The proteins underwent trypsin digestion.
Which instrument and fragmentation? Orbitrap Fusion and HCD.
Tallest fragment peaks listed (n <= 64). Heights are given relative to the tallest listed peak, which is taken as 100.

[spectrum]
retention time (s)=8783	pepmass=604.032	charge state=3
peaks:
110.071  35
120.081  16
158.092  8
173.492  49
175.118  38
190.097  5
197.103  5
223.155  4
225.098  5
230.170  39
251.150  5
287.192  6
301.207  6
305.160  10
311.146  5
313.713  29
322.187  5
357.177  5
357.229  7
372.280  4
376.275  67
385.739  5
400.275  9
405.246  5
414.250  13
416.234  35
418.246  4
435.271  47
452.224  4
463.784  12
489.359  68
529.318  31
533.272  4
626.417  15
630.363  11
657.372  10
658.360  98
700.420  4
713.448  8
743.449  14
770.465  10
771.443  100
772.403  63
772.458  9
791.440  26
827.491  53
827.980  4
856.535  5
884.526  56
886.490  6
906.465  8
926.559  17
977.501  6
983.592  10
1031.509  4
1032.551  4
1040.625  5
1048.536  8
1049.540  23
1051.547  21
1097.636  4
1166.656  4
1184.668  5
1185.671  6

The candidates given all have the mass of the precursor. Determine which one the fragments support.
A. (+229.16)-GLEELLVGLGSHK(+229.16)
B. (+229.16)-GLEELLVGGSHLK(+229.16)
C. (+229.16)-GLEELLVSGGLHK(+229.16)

The answer is B. How many b and y ions does each candidate match? 15 for A, 22 for B and 15 for C.

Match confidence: 99%
Peak identities: 110.071 (Imm-H), 197.103 (SH-CO internal), 223.155 (HL-CO internal), 225.098 (SH internal), 230.170 (cleaved tag), 251.150 (HL internal), 287.192 (b1), 313.713 (y3++), 357.229 (y4++), 372.280 (a2), 376.275 (y1), 385.739 (y5++), 400.275 (b2), 405.246 (y6-H2O++), 414.250 (y6++), 463.784 (y7++), 489.359 (y2), 529.318 (b3), 626.417 (y3), 630.363 (a4), 658.360 (b4), 713.448 (y4), 743.449 (a5), 770.465 (y5), 771.443 (b5), 827.491 (y6), 856.535 (a6), 884.526 (b6), 926.559 (y7), 983.592 (b7), 1040.625 (b8), 1097.636 (b9), 1166.656 (b10-H2O), 1184.668 (b10), 1185.671 (b10 isotope)
Probably co-isolated: (+229.16)-ADLQDLFR (2+), giving 175.118 (y1), 322.187 (y2), 416.234 (b2), 435.271 (y3), 657.372 (b4), 772.403 (b5), 791.440 (y6), 906.465 (y7), 1032.551 (b7)